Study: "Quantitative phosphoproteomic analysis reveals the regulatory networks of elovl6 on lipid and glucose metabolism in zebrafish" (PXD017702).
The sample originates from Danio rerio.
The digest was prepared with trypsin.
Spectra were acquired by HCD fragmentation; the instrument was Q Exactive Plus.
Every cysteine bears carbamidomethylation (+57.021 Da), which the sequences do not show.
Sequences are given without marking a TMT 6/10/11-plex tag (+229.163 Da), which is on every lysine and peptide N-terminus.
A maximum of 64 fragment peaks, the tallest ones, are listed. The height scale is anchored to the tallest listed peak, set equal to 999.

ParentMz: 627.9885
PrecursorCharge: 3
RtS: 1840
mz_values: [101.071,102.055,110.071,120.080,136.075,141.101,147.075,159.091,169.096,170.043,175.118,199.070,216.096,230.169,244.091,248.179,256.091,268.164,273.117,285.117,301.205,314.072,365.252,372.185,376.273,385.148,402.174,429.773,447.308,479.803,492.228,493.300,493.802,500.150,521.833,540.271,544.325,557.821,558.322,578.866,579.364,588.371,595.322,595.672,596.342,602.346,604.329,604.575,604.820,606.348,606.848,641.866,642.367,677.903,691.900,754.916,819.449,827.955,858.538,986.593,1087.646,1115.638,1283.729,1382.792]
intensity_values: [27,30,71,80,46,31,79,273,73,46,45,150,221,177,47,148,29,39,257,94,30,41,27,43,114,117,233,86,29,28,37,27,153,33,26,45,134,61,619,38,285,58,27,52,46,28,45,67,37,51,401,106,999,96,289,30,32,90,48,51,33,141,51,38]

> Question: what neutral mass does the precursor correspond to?
By the relation M = (m/z − 1.00728) × 3, M is 1880.944 Da.

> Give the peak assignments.
101.071 (Q immonium), 102.055 (E immonium), 141.101 (internal PA-CO), 147.075 (y1), 159.091 (W immonium), 169.096 (internal PA), 216.096 (y2-H3PO4), 230.169 (intact tag), 268.164 (internal PAV), 314.072 (y2), 365.252 (b3^2), 402.174 (y3-H3PO4), 429.773 (b4^2), 493.802 (b5^2), 500.150 (y3), 558.322 (b6^2), 595.322 (p-H3PO4^3), 606.848 (b7^2), 642.367 (b8^2), 691.900 (b9^2), 819.449 (b11-H3PO4^2), 858.538 (b4), 986.593 (b5), 1087.646 (a6), 1115.638 (b6), 1283.729 (b8), 1382.792 (b9)

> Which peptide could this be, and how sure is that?
- KAAEQEPAVWS(ph)Q [99%]

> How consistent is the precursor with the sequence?
The theoretical m/z is 627.9886, which gives an error of -0.1 ppm.

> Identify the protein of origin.
Heterogeneous nuclear ribonucleoprotein A/B (hnrnpaba, A0A8M2BHF1), residues 320 to 331.